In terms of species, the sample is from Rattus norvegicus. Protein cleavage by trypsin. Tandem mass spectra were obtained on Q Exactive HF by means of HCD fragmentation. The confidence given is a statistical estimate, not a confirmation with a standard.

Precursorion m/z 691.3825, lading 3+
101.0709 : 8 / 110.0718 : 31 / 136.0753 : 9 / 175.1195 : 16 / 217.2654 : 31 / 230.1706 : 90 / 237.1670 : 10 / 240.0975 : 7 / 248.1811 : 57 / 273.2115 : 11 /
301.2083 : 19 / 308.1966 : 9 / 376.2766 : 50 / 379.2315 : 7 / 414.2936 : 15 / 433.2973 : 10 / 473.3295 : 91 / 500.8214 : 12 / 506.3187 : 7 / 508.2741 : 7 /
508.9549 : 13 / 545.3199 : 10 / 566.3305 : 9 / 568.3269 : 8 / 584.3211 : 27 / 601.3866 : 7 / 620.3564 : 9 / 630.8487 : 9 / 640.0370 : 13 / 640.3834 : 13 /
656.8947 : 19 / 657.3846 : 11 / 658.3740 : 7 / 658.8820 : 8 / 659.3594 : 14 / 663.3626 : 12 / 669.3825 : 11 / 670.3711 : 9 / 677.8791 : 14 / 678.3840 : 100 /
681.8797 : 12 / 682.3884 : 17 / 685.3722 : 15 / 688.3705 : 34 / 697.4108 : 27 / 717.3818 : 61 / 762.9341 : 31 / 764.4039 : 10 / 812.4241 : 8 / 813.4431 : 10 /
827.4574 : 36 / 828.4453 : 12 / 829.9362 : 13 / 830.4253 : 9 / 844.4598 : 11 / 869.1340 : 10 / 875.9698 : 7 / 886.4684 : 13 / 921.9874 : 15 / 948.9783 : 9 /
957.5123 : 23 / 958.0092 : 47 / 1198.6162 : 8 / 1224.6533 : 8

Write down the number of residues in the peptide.
13 residues.

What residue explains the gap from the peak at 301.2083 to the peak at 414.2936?
The match is leucine or isoleucine (L/I): gap 113.0853, residue mass 113.0841.

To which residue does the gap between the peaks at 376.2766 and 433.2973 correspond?
The difference is 57.0207, which corresponds to glycine (G), residue mass 57.0215.

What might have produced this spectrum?
[+229.1629]-AIMGN[+0.9840]GK[+229.1629]EDYTGK[+229.1629] [98%]

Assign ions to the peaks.
Y immonium = 136.0753; tag ion = 230.1706; a1 = 273.2115; b1 = 301.2083; y1 = 376.2766; b2 = 414.2936; y2 = 433.2973; b7^2 = 566.3305; b8^2 = 630.8487; internal N[+0.9840]GK[+229.1629]E = 659.3594; y8-H2O^2 = 669.3825; y8^2 = 678.3840; precursor-H2O^3 = 685.3722; b9^2 = 688.3705; y4 = 697.4108; b5 = 717.3818; y10^2 = 764.4039; y11^2 = 829.9362; y12^2 = 886.4684